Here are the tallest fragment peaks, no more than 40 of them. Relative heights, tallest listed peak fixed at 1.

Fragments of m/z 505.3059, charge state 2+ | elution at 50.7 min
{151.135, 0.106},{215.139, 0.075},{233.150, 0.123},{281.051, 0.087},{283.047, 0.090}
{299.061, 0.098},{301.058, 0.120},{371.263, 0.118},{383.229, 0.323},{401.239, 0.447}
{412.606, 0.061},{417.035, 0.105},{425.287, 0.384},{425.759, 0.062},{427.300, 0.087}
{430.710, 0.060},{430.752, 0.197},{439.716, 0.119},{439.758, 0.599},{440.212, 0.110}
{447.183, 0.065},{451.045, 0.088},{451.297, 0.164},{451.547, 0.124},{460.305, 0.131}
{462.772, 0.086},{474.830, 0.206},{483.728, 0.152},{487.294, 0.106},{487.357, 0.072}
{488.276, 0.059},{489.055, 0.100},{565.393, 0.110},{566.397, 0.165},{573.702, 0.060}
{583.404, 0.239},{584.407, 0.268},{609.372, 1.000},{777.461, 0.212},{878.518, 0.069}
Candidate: LREPLPATL
Conf.: high
Mods: none | Chemical formula: C46H80N12O13 | Theoretical neutral mass: 1008.5968 Da | Error: +0.5 ppm | Share of listed intensity explained: 44% | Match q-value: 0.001 | Neutral mass: 1008.597 Da | Order not fixed by the main ion series: L1-L5, P6-A7
Peaks accounted for: 215.139: y_2-H2O+; 233.150: y_2+; 383.229: y_4-H2O+; 401.239: y_4+; 430.752: b_8-H2O++; 439.758: b_8++; 609.372: b_5+; 777.461: b_7+; 878.518: b_8+

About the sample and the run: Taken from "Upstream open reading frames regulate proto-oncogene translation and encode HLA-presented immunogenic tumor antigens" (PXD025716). Taxonomy: Homo sapiens. Conditions of this sample: material: CD34-enriched hematopoietic progenitor cells from mobilized blood; clinical group: benign (no hematological malignancy); extract: HLA class I peptides (W6/32 immunoaffinity); method: nano-LC-MS/MS, Orbitrap Fusion Lumos, CID, positive. Digestion: none; peptides measured without protease treatment. Fragmentation was carried out by CID.